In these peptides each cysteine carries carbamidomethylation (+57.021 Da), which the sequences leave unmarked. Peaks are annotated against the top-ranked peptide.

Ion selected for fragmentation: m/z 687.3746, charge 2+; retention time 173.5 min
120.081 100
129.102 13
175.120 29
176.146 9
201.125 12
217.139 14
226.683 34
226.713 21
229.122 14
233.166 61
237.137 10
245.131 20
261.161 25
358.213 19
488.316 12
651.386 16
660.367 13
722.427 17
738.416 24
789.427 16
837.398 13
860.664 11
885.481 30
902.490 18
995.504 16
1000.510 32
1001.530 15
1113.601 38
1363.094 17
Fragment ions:
ion	m/z
y1	175.120
y4	488.316
y5	651.386
y6	738.416
y7	885.481
y8	1000.510
y9	1113.601
b2	261.161
y3-NH3	358.213
a2	233.166
internal-LS	201.125
imm F	120.081
What it could be:
1. FLIDFSYLLSR (99%)
Mods: none | Precursor error: -3.2 ppm | Bond coverage: 7 of 10 | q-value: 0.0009 | Observed mass: 1372.735 Da

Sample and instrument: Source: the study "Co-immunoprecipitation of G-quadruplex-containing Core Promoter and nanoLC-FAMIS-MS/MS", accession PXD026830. The sample was taken from Homo sapiens. The study asks how G-quadruplex structures in core promoter DNA influence transcription by identifying nuclear proteins that bind a biotin-labeled G4-forming core promoter DNA. Pull-downs with HEK293T nuclear extract were done with or without the G4-stabilizing ligand TMPyP4 (20 µM). Sample conditions: strain: HEK293T; material: nuclear extract; extract: pull-down with biotinylated G4-containing core promoter DNA; treatment: vehicle (DMSO). Cleavage enzyme: trypsin. MS2 spectra: HCD, acquired on Orbitrap Exploris 480.